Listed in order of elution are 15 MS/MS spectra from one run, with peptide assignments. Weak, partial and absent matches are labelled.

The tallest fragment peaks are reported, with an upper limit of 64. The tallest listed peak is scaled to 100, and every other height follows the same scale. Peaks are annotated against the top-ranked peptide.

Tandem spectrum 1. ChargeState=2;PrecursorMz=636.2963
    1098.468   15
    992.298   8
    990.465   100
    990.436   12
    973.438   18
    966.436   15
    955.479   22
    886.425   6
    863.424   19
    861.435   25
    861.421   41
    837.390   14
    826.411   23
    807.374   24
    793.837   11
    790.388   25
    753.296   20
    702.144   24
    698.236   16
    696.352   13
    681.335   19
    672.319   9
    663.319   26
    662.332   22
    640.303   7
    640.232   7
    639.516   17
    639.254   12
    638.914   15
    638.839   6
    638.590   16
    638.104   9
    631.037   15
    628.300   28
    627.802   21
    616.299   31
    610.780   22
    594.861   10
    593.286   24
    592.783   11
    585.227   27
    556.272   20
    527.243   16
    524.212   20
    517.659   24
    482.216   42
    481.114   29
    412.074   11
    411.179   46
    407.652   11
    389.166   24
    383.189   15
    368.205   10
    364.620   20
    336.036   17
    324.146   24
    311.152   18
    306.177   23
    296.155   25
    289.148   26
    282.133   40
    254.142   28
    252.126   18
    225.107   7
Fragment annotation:
  662.332 y(5)
  790.388 y(6) +Q
  861.421 y(7) +A
  990.465 y(8) +E
  592.783 y(9)++ +H[+57.0215]
  837.390 b(7)
  966.436 b(8) +E
  973.438 y(8)-NH3
Proposed sequence: SH[+57.0215]EAQVQEMR
Match confidence: fair
Other contenders: [+57.0215]-SHEAQVQEMR - speculative
The peaks do not settle the modification site.

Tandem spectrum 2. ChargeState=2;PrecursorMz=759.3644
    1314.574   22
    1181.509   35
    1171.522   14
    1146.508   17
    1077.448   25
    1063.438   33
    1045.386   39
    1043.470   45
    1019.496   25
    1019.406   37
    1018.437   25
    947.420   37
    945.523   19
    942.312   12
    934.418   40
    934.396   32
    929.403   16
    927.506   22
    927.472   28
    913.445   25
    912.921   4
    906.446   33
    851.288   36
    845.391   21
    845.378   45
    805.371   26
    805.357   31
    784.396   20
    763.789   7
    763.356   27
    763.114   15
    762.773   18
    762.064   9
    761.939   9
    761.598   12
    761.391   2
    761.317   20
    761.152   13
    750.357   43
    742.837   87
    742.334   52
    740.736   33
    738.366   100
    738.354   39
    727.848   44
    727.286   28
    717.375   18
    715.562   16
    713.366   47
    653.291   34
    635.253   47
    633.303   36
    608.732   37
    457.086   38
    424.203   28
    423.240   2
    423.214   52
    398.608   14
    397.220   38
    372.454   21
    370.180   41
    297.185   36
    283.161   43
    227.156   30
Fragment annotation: no ion series assigned
Proposed sequence: unknown

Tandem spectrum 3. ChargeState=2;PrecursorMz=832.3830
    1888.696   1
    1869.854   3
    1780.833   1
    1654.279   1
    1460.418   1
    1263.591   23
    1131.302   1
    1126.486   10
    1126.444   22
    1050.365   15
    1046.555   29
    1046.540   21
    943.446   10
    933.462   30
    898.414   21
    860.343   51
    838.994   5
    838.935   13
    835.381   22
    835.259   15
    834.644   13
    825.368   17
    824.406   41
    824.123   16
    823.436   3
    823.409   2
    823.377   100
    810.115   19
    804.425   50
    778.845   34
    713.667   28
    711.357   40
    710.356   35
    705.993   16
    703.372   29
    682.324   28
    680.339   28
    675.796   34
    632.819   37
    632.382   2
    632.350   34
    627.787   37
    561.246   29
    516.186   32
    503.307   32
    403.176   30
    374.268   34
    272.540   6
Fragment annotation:
  703.372 y(6)
  804.425 y(7) +T
  933.462 y(8) +E
  1046.540 y(9) +L
  1263.591 y(11) +GC[+57.0215]
  710.356 y(13)++ +GV
  860.343 b(8)
  823.377 parent-H2O++
Proposed sequence: EDGVGC[+57.0215]LETAEEAKR
Match confidence: fair

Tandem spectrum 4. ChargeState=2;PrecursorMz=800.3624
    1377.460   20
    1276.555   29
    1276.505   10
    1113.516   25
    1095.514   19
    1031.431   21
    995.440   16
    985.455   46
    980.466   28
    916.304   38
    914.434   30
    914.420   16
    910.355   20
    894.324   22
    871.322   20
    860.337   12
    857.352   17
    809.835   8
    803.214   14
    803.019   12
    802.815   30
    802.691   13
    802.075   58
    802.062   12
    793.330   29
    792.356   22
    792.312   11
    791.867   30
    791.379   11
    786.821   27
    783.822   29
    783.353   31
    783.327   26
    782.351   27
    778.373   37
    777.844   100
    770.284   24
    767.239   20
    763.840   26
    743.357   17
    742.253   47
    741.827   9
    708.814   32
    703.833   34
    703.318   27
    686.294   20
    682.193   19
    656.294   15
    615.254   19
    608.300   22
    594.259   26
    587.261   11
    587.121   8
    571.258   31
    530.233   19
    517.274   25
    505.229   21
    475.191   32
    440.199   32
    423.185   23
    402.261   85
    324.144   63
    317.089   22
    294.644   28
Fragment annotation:
  517.274 y(4)
  743.357 y(6) +PE
  914.434 y(8) +NG
  985.455 y(9) +A
  1113.516 y(10) +Q
  703.318 y(12)++ +EY
  615.254 b(4)
  686.294 b(5) +A
  857.352 b(7) +NG
  656.294 b(11)++
  783.353 y(7)-NH3
  1095.514 y(10)-H2O
  587.261 a(4)
Proposed sequence: H[+57.0215]EYQANGPEDLNR
Match confidence: speculative
Other contenders: [+57.0215]-HEYQANGPEDLNR - speculative; HE[+57.0215]YQANGPEDLNR - speculative
The peaks do not settle the modification site.

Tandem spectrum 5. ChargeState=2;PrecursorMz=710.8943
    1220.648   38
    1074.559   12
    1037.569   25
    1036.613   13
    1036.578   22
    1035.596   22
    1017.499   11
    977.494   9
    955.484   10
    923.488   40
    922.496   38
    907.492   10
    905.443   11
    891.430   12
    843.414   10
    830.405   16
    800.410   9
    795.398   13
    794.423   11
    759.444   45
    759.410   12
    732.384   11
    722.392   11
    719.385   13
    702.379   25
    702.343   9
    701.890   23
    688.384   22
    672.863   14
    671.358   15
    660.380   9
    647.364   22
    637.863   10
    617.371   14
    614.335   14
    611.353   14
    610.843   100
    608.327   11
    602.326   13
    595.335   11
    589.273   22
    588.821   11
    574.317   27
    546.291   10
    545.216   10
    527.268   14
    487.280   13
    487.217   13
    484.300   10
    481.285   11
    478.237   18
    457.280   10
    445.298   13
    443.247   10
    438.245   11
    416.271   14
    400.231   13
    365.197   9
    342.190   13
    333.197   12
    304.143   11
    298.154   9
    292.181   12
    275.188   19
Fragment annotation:
  574.317 y(5)
  759.444 y(6) +K[+57.0215]
  922.496 y(7) +Y
  1035.596 y(8) +L
  1220.648 y(10) +GQ
  610.843 y(10)++
  660.380 y(11)++ +V
  602.326 y(10)-NH3++
  481.285 b(5)-H2O
  701.890 parent-H2O++
  702.379 parent-NH3++
  478.237 internal YK[+57.0215]E
Proposed sequence: TVGQLYK[+57.0215]EQLGK
Match confidence: tentative
Other contenders: TVGQLYKE[+57.0215]QLGK - speculative
The peaks do not settle the modification site.

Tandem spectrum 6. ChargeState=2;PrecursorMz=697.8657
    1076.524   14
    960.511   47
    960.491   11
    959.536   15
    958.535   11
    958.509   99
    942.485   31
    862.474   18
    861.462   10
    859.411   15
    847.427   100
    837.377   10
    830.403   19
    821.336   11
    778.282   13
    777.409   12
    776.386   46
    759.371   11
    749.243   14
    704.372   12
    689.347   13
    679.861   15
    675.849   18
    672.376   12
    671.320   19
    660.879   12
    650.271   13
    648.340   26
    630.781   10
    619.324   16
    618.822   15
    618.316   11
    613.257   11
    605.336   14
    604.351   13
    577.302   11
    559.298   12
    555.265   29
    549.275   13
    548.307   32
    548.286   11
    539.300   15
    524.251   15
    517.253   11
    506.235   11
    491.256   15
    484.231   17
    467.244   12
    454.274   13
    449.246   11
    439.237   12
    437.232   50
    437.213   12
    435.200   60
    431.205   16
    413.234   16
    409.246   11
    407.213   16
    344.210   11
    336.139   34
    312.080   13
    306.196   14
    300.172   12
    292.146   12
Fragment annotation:
  861.462 y(9)
  958.509 y(10) +P
  548.286 y(11)++ +H
  437.213 b(3) +[+57.0215]-IEH
  704.372 b(6) +PGL
  1076.524 b(10)
  689.347 parent-NH3++
Proposed sequence: [+57.0215]-IEHPGLSIGDTAK
Match confidence: speculative
Other contenders: IE[+57.0215]HPGLSIGDTAK - speculative
The peaks do not settle the modification site.

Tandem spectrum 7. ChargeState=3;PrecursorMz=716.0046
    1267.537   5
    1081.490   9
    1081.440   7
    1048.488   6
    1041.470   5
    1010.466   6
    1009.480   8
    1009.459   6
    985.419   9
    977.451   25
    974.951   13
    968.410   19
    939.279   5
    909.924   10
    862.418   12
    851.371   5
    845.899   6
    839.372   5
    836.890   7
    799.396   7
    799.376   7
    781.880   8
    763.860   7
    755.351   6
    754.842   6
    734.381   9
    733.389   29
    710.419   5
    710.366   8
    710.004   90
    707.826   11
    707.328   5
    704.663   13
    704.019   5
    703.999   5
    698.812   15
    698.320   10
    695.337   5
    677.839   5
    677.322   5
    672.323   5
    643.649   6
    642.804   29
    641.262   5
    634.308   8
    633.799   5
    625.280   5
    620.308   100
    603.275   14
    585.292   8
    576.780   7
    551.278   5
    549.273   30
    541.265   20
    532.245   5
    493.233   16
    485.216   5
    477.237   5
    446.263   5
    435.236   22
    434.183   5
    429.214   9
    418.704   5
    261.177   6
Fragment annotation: no ion series assigned
Proposed sequence: no reliable match

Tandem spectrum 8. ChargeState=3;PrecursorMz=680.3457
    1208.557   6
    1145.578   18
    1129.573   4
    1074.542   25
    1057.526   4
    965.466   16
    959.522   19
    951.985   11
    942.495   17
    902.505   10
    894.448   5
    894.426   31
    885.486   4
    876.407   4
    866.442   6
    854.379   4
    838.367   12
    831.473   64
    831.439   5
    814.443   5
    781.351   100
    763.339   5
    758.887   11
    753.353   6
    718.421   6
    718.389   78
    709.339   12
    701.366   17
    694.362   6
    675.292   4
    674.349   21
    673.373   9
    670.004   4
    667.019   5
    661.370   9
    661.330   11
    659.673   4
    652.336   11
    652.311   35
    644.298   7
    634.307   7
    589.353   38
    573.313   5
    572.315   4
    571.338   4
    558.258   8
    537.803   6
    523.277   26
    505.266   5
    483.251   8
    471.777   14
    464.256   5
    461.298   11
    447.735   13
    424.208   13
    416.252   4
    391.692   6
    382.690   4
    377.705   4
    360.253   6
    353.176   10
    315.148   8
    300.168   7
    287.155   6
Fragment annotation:
  589.353 y(4)
  718.389 y(5) +E
  831.473 y(6) +L
  959.522 y(7) +Q
  1074.542 y(8) +D
  1145.578 y(9) +A
  694.362 y(11)++ +EL
  758.887 y(12)++ +E
  652.311 b(6)
  781.351 b(7) +E
  894.426 b(8) +L
  965.466 b(9) +A
  1208.557 b(11) +DQ
  661.330 b(12)++ +L
  571.338 y(4)-H2O
  572.315 y(4)-NH3
  701.366 y(5)-NH3
  814.443 y(6)-NH3
  942.495 y(7)-NH3
  1057.526 y(8)-NH3
  763.339 b(7)-H2O
  876.407 b(8)-H2O
  753.353 a(7)
  866.442 a(8)
  674.349 parent-H2O+++
Proposed sequence: HSQAVEELADQLEQTK[+57.0215]R
Match confidence: fair

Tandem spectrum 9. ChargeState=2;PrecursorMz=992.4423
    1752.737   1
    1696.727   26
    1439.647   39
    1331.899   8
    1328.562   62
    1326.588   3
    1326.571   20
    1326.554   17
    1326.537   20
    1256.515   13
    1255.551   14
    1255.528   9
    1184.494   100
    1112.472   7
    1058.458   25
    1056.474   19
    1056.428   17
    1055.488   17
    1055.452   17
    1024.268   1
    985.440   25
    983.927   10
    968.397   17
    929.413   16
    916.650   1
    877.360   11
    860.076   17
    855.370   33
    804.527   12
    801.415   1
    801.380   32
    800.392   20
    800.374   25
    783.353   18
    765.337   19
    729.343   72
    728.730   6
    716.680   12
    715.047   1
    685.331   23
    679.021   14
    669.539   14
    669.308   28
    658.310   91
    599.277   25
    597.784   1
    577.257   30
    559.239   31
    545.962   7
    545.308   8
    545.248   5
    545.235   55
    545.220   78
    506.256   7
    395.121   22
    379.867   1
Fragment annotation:
  669.308 y(5)
  1055.452 y(8) +EAW
  1184.494 y(9) +E
  1255.551 y(10) +A
  1326.588 y(11) +A
  1439.647 y(12) +I
  545.220 b(4)
  658.310 b(5) +I
  729.343 b(6) +A
  800.374 b(7) +A
  929.413 b(8) +E
  1058.458 b(9) +E
  783.353 b(7)-NH3
  1112.472 b(10)-NH3
  983.927 parent-NH3++
Proposed sequence: [+57.0215]-TEEQIAAEEAWYETEK
Match confidence: tentative

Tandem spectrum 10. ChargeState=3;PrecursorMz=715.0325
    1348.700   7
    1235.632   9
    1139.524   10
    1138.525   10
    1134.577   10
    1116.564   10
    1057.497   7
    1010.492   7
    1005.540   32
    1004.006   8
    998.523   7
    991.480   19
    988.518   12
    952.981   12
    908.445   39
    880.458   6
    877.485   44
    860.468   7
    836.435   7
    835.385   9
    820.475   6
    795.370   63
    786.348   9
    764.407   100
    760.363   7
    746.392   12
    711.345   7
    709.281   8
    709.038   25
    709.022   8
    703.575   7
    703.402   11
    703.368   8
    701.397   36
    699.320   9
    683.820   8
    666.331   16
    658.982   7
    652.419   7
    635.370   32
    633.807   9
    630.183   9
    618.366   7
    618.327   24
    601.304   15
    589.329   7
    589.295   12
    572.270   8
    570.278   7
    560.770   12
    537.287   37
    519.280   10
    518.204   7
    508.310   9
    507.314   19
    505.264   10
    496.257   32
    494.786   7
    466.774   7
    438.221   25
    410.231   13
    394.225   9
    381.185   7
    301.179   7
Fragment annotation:
  507.314 y(3) +FK[+57.0215]R
  635.370 y(4) +Q
  764.407 y(5) +E
  877.485 y(6) +L
  1005.540 y(7) +Q
  1134.577 y(8) +E
  1235.632 y(9) +T
  618.327 y(9)++
  1348.700 y(10) +L
  952.981 y(15)++
  537.287 b(5)
  666.331 b(6) +E
  795.370 b(7) +E
  908.445 b(8) +L
  1138.525 b(10) +TE
  633.807 b(11)++ +Q
  746.392 y(5)-H2O
  860.468 y(6)-NH3
  988.518 y(7)-NH3
  1116.564 y(8)-H2O
  880.458 y(14)-NH3++
  991.480 b(9)-H2O
  560.770 b(10)-H2O++
  709.022 parent-H2O+++
  1139.524 b(10) 13C
Proposed sequence: HTQAVEELTEQLEQFK[+57.0215]R
Match confidence: fair

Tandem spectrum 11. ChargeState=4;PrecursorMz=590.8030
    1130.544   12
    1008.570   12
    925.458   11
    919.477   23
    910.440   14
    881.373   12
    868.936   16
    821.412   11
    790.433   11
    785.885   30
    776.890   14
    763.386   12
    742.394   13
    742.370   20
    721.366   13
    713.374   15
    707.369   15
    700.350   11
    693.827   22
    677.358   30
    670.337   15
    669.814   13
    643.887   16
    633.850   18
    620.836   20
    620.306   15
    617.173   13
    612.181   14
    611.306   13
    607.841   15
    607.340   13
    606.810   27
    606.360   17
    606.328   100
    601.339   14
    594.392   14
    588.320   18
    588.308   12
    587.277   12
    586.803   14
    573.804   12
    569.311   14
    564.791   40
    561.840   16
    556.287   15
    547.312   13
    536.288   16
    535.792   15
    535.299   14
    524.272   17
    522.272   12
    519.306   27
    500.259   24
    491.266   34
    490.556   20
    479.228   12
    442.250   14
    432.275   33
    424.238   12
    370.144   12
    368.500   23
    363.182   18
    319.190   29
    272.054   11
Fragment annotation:
  606.328 y(6)
  677.358 y(7) +A
  790.433 y(8) +L
  919.477 y(9) +E
  742.370 b(6)
  500.259 b(8)++ +KE
  564.791 b(9)++ +E
  721.366 b(12)++ +LAE
  785.885 b(13)++ +E
  588.308 y(6)-H2O
  363.182 b(6)-NH3++
  776.890 b(13)-H2O++
  868.936 b(15)-H2O++
Proposed sequence: [+57.0215]-KQADLEKEELAEELASSLSGR
Match confidence: speculative
Other contenders: KQAD[+57.0215]LEKEELAEELASSLSGR - speculative; KQADLE[+57.0215]KEELAEELASSLSGR - speculative
The peaks do not settle the modification site.

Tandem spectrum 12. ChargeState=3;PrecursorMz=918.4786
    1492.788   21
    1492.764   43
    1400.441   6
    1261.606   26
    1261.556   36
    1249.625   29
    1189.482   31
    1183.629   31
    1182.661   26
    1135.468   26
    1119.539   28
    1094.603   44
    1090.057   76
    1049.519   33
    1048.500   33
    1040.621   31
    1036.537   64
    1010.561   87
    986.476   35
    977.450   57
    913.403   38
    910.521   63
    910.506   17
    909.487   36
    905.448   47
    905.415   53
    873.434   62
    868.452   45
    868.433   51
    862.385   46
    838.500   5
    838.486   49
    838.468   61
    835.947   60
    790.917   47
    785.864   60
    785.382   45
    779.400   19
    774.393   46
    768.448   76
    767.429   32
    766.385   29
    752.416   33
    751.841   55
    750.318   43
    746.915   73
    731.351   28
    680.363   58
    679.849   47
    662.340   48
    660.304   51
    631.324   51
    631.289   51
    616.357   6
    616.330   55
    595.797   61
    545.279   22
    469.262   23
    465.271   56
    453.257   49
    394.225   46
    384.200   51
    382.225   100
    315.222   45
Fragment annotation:
  767.429 y(9)
  838.486 y(10) +A
  1010.561 y(12) +TA
  1182.661 y(14) +AT
  1492.788 y(18)
  746.915 y(18)++
  1090.057 y(26)++
  977.450 b(9)
  1048.500 b(10) +A
  1119.539 b(11) +A
  1261.606 b(13) +AA
  1094.603 y(13)-NH3
Proposed sequence: [+57.0215]-AFLADPSAFAAAAPAAAATTAAPAAAAAPAK
Match confidence: speculative

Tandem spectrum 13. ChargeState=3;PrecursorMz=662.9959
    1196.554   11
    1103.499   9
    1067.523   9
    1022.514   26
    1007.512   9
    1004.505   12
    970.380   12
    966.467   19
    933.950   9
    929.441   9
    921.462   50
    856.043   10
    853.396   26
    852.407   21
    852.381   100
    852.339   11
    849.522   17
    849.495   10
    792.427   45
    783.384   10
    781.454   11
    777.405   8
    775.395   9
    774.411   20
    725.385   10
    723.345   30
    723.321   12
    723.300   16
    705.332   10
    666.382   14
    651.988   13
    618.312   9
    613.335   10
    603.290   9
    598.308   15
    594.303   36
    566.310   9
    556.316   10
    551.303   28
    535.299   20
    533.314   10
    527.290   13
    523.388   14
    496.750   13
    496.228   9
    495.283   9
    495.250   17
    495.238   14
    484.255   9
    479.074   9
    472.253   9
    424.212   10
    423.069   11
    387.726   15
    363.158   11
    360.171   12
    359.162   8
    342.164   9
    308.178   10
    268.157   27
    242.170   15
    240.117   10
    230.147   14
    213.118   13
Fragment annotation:
  792.427 y(6)
  921.462 y(7) +E
  1022.514 y(8) +T
  598.308 y(15)+++
  495.238 b(4)
  594.303 b(5) +V
  723.345 b(6) +E
  852.381 b(7) +E
  783.384 b(13)++
  774.411 y(6)-H2O
  775.395 y(6)-NH3
  1004.505 y(8)-H2O
  705.332 b(6)-H2O
  566.310 a(5)
Proposed sequence: [+57.0215]-HTQAVEELTEQLEQFK
Match confidence: tentative
Other contenders: H[+57.0215]TQAVEELTEQLEQFK - speculative
The peaks do not settle the modification site.

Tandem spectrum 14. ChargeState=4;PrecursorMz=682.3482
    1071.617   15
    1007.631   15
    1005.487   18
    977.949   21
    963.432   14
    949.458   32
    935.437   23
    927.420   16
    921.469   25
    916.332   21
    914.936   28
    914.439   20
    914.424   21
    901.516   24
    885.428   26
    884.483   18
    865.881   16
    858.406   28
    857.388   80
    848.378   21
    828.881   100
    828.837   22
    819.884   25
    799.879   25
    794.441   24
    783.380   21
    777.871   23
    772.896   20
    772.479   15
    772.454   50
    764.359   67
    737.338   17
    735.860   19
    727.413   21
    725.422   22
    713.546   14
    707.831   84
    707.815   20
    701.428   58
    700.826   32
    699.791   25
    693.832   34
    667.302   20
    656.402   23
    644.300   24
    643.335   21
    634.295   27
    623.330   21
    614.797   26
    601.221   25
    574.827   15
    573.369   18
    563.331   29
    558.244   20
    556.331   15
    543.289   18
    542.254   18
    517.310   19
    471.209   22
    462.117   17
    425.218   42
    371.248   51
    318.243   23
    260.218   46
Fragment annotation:
  573.369 y(5)
  701.428 y(6) +Q
  772.454 y(7) +A
  963.432 b(9)
  707.815 b(12)++ +H[+57.0215]EQ
  764.359 b(13)++ +I
  799.879 b(14)++ +A
  857.388 b(15)++ +D
  977.949 b(17)++ +LQ
  556.331 y(5)-NH3
  848.378 b(15)-H2O++
Proposed sequence: KLEGDASDFH[+57.0215]EQIADLQAQIAELK
Match confidence: speculative
Other contenders: KLEGDASDFHE[+57.0215]QIADLQAQIAELK - speculative
The peaks do not settle the modification site.

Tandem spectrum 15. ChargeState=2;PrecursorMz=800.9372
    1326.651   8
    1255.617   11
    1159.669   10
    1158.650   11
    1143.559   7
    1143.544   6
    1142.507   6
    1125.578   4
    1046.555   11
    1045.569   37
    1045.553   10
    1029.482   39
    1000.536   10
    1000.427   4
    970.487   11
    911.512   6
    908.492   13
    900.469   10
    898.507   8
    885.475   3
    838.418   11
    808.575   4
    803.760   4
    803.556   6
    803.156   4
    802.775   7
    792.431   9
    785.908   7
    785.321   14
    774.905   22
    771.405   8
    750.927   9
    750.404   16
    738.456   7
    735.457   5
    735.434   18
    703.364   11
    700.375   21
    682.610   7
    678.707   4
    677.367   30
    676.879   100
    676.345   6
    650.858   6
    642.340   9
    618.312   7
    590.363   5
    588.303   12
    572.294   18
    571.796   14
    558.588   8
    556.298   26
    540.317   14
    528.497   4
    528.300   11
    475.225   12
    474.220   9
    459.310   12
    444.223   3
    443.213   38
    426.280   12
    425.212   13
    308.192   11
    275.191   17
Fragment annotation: no ion series assigned
Proposed sequence: unassigned

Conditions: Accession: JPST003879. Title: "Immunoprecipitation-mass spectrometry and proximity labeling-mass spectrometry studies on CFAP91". The biological material was derived from Mus musculus. Recorded for this sample: method: nanoLC-MS/MS, timsTOF Pro. Proteins were subjected to digestion with trypsin.